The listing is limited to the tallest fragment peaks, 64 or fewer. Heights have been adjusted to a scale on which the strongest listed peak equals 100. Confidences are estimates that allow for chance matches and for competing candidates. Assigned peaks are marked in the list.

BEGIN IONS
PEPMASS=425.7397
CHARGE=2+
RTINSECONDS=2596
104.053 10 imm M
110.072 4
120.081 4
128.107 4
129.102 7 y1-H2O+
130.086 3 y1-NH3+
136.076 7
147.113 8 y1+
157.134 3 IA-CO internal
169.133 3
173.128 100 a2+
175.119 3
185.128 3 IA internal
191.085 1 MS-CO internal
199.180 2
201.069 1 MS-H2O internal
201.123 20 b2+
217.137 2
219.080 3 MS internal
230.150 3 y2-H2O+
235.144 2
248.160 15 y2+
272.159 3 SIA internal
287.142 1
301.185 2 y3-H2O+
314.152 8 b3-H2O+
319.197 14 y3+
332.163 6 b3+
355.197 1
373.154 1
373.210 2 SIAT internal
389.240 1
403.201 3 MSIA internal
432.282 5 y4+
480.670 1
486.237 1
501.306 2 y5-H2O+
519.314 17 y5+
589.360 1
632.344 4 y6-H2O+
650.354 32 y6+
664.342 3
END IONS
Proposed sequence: SLMSIATK
Confidence: almost certain, 99%
Modifications: none
Elemental formula: C36H67N9O12S
Matched intensity: 87%
Bond coverage: 6 of 7
Species: Drosophila melanogaster
Measured neutral mass: 849.465 Da
Residues whose order the peaks leave open: S1-L2

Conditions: The sample was taken from Drosophila melanogaster. Protein digestion was performed with trypsin. Mass spectrometer Q Exactive, fragmentation HCD.